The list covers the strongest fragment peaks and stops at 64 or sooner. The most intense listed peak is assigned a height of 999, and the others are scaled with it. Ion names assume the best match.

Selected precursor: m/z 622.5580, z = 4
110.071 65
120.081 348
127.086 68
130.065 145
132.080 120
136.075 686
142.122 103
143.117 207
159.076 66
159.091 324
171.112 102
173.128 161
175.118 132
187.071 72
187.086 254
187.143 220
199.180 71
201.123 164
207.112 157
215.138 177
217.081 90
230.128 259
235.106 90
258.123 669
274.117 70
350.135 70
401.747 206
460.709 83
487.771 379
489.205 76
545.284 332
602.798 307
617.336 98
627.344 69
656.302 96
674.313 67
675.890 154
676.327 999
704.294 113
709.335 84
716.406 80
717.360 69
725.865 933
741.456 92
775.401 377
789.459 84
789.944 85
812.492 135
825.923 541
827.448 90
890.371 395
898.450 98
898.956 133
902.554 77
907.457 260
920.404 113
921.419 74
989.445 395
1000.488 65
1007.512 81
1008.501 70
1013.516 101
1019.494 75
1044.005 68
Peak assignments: 120.08 immonium F | 136.08 immonium Y | 159.08 int(AS) | 159.09 immonium W | 173.13 int(TV-CO) | 175.12 y1 | 187.07 int(DA) | 187.14 a2 | 201.12 int(TV) | 215.14 b2 | 217.08 int(TD) | 274.12 int(SW) | 401.75 y6²⁺ | 487.77 y8²⁺ | 545.28 y9²⁺ | 602.80 y10²⁺ | 656.30 b6-H2O | 674.31 b6 | 676.33 y11²⁺ | 725.87 y12²⁺ | 775.40 y13²⁺ | 825.92 y14²⁺ | 898.45 y15-H2O²⁺ | 898.96 y15-H2O²⁺ 13C | 907.46 y15²⁺ | 920.40 b8-H2O | 1000.49 y16²⁺ | 1044.01 y17²⁺
Rank 1: LTDASWYTVVFDDGDEKTLRR
Probability: 99%
Alternatives: none
Mods: none | Formula: C110H167N29O37 | Precursor error: -2.0 ppm | Intensity explained: 60% | Bond coverage: 13 of 20 | Protein match: AT-rich interactive domain-containing protein 4B (ARID4B, Q4LE39) | Location: 83-103 | Organism: Homo sapiens | Neutral mass: 2486.203 Da | Order taken from the database: L1-T2, D3-A4, G14-D15, E16-R20

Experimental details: Taxonomy: Homo sapiens. Recorded for this sample: extract: whole proteome; method: triplex SILAC (light/medium/heavy), basic reversed-phase fractionation, Q Exactive; silac mix: light lenalidomide 1 uM, medium lenalidomide 10 uM, heavy DMSO; fraction: 13. Enzyme: trypsin. The experiment used HCD for fragmentation.